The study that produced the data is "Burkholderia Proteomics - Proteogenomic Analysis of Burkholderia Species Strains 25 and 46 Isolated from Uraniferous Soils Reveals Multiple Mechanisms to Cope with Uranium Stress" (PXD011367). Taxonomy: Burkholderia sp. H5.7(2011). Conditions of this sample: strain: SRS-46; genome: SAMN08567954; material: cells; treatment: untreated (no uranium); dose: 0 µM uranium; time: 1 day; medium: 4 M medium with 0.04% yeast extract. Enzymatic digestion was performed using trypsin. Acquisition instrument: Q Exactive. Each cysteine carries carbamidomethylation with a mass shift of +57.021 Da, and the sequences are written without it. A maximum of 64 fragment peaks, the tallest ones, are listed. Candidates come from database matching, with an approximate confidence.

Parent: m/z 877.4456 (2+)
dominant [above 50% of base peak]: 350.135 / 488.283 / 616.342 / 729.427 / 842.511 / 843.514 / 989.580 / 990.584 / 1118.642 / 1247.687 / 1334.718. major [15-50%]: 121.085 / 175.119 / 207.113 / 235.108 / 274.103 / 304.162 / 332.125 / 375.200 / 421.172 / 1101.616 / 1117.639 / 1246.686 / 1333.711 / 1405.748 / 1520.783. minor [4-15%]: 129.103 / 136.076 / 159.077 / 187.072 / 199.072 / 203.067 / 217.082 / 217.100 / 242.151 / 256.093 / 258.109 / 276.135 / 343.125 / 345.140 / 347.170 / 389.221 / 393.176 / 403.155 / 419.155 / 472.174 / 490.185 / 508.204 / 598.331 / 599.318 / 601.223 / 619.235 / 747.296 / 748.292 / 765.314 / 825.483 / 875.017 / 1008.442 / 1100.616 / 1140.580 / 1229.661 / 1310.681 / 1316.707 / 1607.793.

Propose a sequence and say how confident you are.
FSDASEQFLLQLAER
Confidence: 99%
Could also be: -

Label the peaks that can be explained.
| m/z | ion |
|---|---|
| 159.08 | internal AS |
| 175.12 | y1+ |
| 187.07 | internal DA |
| 199.07 | internal SE-H2O |
| 203.07 | internal SD |
| 207.11 | a2+ |
| 217.08 | internal SE |
| 217.10 | b2-H2O+ |
| 235.11 | b2+ |
| 242.15 | internal LQ |
| 256.09 | internal SDA-H2O |
| 258.11 | internal EQ |
| 274.10 | internal SDA |
| 276.14 | internal QF |
| 304.16 | y2+ |
| 332.13 | b3-H2O+ |
| 345.14 | internal SEQ |
| 350.14 | b3+ |
| 375.20 | y3+ |
| 389.22 | internal QFL |
| 393.18 | a4+ |
| 421.17 | b4+ |
| 488.28 | y4+ |
| 508.20 | b5+ |
| 598.33 | y5-H2O+ |
| 599.32 | y5-NH3+ |
| 616.34 | y5+ |
| 619.24 | b6-H2O+ |
| 729.43 | y6+ |
| 747.30 | b7-H2O+ |
| 765.31 | b7+ |
| 825.48 | y7-NH3+ |
| 842.51 | y7+ |
| 843.51 | y7+ isotope |
| 989.58 | y8+ |
| 1100.62 | y9-NH3+ |
| 1117.64 | y9+ |
| 1229.66 | y10-NH3+ |
| 1246.69 | y10+ |
| 1333.71 | y11+ |

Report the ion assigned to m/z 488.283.
Ion y4+ is the peak at m/z 488.283: the last 4 residues (LAER), charge 1+.